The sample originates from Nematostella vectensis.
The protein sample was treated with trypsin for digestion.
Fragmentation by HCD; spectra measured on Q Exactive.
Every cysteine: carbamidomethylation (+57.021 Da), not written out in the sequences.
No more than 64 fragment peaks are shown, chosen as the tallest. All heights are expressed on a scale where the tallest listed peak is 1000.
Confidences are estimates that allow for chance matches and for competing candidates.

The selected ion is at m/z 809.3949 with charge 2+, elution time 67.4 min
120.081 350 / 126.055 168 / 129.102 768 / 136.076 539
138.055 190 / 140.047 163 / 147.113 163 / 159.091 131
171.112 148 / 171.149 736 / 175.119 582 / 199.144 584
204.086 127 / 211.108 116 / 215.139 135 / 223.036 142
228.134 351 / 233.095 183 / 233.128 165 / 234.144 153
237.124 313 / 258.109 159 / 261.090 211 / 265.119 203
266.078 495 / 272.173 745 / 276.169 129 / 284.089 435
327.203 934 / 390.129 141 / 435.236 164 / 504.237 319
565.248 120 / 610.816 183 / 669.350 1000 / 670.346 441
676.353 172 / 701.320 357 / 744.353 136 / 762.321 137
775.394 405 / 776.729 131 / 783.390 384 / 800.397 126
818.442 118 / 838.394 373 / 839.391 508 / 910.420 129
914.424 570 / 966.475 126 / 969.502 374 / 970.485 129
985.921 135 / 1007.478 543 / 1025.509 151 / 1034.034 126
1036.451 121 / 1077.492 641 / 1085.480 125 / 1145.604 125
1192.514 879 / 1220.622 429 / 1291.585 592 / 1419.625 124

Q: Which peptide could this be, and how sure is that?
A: VVQVDYMNPHYPR [0.99]

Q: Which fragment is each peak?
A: imm Y at 136.076; a(2) at 171.149; y(1) at 175.119; b(2) at 199.144; internal VQ at 228.134; y(2) at 272.173; b(3) at 327.203; y(3) at 435.236; y(5) at 669.350; y(11)-H2O++ at 701.320; y(6) at 783.390; p-H2O++ at 800.397; y(7) at 914.424; y(8) at 1077.492; y(9) at 1192.514; y(10) at 1291.585

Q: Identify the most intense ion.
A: Assignment for m/z 669.350: y(5), i.e. the last 5 residues (PHYPR), charge 1+.

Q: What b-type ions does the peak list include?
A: b2 and b3.